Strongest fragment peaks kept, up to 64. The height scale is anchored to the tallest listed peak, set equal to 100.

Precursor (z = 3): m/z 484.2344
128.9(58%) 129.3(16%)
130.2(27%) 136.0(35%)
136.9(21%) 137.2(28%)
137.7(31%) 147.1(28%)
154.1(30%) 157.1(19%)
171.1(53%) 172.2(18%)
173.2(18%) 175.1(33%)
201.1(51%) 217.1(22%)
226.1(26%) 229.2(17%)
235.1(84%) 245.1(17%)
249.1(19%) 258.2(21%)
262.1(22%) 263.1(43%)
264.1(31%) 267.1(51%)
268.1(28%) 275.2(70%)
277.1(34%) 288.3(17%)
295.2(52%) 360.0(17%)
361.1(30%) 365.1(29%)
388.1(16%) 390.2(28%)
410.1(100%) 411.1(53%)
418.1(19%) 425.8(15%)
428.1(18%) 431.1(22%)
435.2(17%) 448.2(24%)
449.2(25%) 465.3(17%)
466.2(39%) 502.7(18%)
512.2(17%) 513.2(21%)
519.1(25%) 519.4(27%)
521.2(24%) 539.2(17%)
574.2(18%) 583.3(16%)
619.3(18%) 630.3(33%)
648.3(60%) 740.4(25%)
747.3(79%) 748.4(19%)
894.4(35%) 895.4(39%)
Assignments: {"y1 +K": 147.1, "y2 +K": 275.2, "y3 +D": 390.2, "y4 +E": 519.4, "y5 +E": 648.3, "y6 +V": 747.3, "y7 +F": 894.4, "y7²⁺": 448.2, "y8²⁺ +F": 521.2, "b2 +FF": 295.2, "b3 +D": 410.1, "y2-NH3": 258.2, "b2-H2O": 277.1, "b4-H2O": 539.2, "a2": 267.1, "y6 13C": 748.4}
Candidate sequences: {"FFDFFVEEDKK": "99%"}
Theoretical neutral mass: 1449.6816 Da | Intensity explained: 34% | Cleavages seen: 9 of 10 | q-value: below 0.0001 | Precursor neutral mass: 1449.681 Da | Residues whose order the peaks leave open: none

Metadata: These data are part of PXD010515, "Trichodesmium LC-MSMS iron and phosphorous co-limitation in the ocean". Sample organism: Trichodesmium erythraeum IMS101. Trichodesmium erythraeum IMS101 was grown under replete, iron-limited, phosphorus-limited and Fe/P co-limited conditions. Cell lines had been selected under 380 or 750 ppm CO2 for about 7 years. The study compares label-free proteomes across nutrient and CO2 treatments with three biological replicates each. Experimental condition: strain: IMS101. The proteins were cleaved with trypsin. Data acquired on Orbitrap Fusion. Fragment masses are of low resolution, good to about 0.5 m/z.